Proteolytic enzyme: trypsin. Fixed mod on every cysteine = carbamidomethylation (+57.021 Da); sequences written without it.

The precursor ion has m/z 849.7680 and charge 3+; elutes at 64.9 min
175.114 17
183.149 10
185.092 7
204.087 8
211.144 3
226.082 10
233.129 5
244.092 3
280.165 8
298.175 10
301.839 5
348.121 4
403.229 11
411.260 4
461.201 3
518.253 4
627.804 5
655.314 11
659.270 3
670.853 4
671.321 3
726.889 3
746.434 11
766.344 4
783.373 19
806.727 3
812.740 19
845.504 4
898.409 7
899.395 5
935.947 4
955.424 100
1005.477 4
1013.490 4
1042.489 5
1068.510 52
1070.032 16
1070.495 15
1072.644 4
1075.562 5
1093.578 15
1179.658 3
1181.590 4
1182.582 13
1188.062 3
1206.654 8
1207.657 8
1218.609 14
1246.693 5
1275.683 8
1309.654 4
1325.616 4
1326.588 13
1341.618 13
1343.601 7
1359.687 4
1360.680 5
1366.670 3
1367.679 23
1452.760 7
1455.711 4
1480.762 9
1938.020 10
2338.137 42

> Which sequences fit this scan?
LPSIPRPNMSICILGDQHDIDR (99%)

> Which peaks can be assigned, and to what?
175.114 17 ?
183.149 10 a2
185.092 7 internal PS
204.087 8 ?
211.144 3 b2
226.082 10 ?
233.129 5 ?
244.092 3 internal DQ
280.165 8 b3-H2O
298.175 10 b3
301.839 5 ?
348.121 4 ?
403.229 11 y3
411.260 4 b4
461.201 3 ?
518.253 4 y4
627.804 5 ?
655.314 11 y5
659.270 3 ?
670.853 4 ?
671.321 3 y11++
726.889 3 ?
746.434 11 ?
766.344 4 y6-NH3
783.373 19 y6
806.727 3 ?
812.740 19 ?
845.504 4 ?
898.409 7 y7
899.395 5 ?
935.947 4 ?
955.424 100 y8
1005.477 4 ?
1013.490 4 ?
1042.489 5 ?
1068.510 52 y9
1070.032 16 ?
1070.495 15 ?
1072.644 4 ?
1075.562 5 b10-H2O
1093.578 15 b10
1179.658 3 ?
1181.590 4 y10
1182.582 13 ?
1188.062 3 ?
1206.654 8 b11
1207.657 8 b11 13C
1218.609 14 ?
1246.693 5 ?
1275.683 8 ?
1309.654 4 ?
1325.616 4 ?
1326.588 13 ?
1341.618 13 y11
1343.601 7 ?
1359.687 4 ?
1360.680 5 ?
1366.670 3 ?
1367.679 23 ?
1452.760 7 ?
1455.711 4 ?
1480.762 9 ?
1938.020 10 ?
2338.137 42 ?

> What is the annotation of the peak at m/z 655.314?
You are looking at y5 at m/z 655.314, which corresponds to the last 5 residues (HDIDR), charge 1+.

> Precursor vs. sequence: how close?
Computed m/z 849.7651, giving +3.5 ppm error.

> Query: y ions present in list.
y3, y4, y5, y6, y7, y8, y9, y10 and y11.